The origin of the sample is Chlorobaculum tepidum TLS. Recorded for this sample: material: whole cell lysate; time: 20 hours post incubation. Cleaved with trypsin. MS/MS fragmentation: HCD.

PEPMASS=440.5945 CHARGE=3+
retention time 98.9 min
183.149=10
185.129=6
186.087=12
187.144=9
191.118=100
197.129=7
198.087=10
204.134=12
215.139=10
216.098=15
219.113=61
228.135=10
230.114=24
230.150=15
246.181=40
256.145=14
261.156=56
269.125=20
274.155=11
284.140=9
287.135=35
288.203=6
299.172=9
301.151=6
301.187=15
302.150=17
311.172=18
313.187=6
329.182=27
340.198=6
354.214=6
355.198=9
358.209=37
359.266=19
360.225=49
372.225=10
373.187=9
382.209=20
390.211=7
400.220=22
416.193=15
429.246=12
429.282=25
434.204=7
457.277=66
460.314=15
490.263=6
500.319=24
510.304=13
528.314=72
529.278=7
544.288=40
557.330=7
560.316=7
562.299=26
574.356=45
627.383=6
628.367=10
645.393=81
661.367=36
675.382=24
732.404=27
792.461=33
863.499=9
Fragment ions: 228.135 = int. GAV, 230.114 = int. TGA, 230.150 = b2, 246.181 = y2, 256.145 = b6-NH3++, 269.125 = int. ANT-H2O, 287.135 = int. ANT, 299.172 = int. GAVA, 311.172 = int. NTI-H2O, 329.182 = int. NTI, 340.198 = b4-H2O, 358.209 = b4, 359.266 = y3, 400.220 = int. ANTI, 429.282 = a5, 434.204 = int. FANT, 457.277 = b5, 460.314 = y4, 500.319 = a6, 510.304 = b6-H2O, 528.314 = b6, 557.330 = y5-NH3, 574.356 = y5, 627.383 = y6-H2O, 628.367 = y6-NH3, 645.393 = y6, 675.382 = b7, 792.461 = y7, 863.499 = y8
Likeliest peptide: KTGAVAFANTIVK
Confidence in the match: 0.99
Modified residues: none | Calculated monoisotopic mass: 1318.7609 Da | Mass error: +0.6 ppm | Bond coverage: 9 of 12 | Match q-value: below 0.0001 | Protein: Proton transporting ATPase, E1-E2 family (CT1683, Q8KBU9) | Position in protein: 182-194 | Precursor neutral mass: 1318.762 Da | Order not fixed by the main ion series: K1-T2, G3-A4, V12-K13